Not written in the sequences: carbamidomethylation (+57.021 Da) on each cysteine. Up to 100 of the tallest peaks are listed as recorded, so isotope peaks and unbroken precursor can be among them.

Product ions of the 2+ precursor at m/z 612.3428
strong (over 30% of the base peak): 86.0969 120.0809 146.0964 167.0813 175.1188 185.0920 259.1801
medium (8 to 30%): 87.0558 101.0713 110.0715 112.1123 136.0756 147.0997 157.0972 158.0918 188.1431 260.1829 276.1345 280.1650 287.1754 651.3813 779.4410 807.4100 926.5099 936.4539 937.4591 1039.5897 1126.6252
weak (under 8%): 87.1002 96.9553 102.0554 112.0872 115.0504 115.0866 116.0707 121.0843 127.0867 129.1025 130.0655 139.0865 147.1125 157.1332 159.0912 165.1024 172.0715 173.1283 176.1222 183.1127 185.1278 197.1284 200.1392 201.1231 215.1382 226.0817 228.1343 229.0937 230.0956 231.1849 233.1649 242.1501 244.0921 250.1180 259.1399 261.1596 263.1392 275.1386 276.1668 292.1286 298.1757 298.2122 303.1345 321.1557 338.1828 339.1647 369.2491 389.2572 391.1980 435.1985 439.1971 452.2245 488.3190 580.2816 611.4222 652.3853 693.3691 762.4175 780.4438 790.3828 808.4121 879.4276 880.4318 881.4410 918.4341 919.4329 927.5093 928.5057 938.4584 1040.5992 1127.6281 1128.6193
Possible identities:
#1 PSLFQYVITR	firm, 99%
Elemental formula: C58H90N14O15
Error: +0.0 ppm
Backbone bonds with an ion: 8 of 9
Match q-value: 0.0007
Precursor neutral mass: 1222.671 Da
Order not fixed by the main ion series: V7-I8
Identified fragments: 86.0969 -> imm(L/I); 87.1002 -> imm(L/I) M+1; 101.0713 -> imm(Q); 112.0872 -> imm(R-NH3); 120.0809 -> imm(F); 121.0843 -> imm(F) M+1; 136.0756 -> imm(Y); 157.0972 -> a2; 158.0918 -> y1-NH3; 167.0813 -> b2-H2O; 173.1283 -> internal SL-CO; 175.1188 -> y1; 176.1222 -> y1 M+1; 183.1127 -> internal SL-H2O; 185.0920 -> b2; 197.1284 -> internal IT-H2O; 201.1231 -> internal SL; 215.1382 -> internal IT; 233.1649 -> internal LF-CO; 259.1399 -> y2-NH3; 261.1596 -> internal LF; 263.1392 -> internal YV; 276.1345 -> internal FQ; 276.1668 -> y2; 280.1650 -> b3-H2O; 292.1286 -> internal QY; 298.1757 -> b3; 391.1980 -> internal QYV; 439.1971 -> internal FQY; 488.3190 -> y4; 651.3813 -> y5; 652.3853 -> y5 M+1; 762.4175 -> y6-NH3; 779.4410 -> y6; 780.4438 -> y6 M+1; 926.5099 -> y7; 927.5093 -> y7 M+1; 928.5057 -> y7 M+2; 1039.5897 -> y8; 1040.5992 -> y8 M+1; 1126.6252 -> y9; 1127.6281 -> y9 M+1

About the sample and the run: Enzyme used for proteolysis: trypsin. The fragmentation method was HCD.